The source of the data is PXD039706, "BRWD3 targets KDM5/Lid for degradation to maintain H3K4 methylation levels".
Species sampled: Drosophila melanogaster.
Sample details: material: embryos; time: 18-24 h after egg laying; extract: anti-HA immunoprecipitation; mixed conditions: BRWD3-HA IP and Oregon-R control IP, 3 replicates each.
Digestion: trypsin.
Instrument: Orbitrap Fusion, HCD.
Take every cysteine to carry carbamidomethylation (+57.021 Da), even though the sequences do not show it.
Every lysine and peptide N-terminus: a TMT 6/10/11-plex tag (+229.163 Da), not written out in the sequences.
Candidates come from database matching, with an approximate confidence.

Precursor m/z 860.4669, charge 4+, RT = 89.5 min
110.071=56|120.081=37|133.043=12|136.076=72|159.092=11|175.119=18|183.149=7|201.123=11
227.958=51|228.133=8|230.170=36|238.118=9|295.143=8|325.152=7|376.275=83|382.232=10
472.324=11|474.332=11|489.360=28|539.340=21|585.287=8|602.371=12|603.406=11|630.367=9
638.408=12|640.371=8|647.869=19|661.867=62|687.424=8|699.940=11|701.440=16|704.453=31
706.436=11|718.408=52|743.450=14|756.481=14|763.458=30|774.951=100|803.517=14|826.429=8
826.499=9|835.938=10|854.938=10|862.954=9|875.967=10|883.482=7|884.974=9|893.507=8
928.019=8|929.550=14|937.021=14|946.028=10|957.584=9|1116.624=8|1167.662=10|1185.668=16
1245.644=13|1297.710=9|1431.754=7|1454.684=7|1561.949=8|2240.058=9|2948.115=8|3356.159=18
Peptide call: SALEILTNNHLIPASSLEVDECVTNIK
Confidence in the match: confident, 99%
Next best: none
Chemical formula: C144[13C]8H254N36[15N]2O49S
Mass error: -2.8 ppm
Observed mass: 3437.838 Da
What each peak is: 376.28 [y1+], 489.36 [y2+], 603.41 [y3+], 704.45 [y4+], 803.52 [y5+], 630.37 [b4+], 743.45 [b5+], 957.58 [b7+], 1185.67 [b9+], 661.87 [b10++], 718.41 [b11++], 774.95 [b12++], 946.03 [b16++], 1116.62 [b19++], 687.42 [y4-NH3+], 1167.66 [b9-H2O+], 893.51 [b15-H2O++], 937.02 [b16-H2O++], 602.37 [a4+], 201.12 [int. SL], 228.13 [int. NI], 585.29 [int. PASSLE], 110.07 [immonium H], 133.04 [immonium C(cam)], 230.17 [tag ion]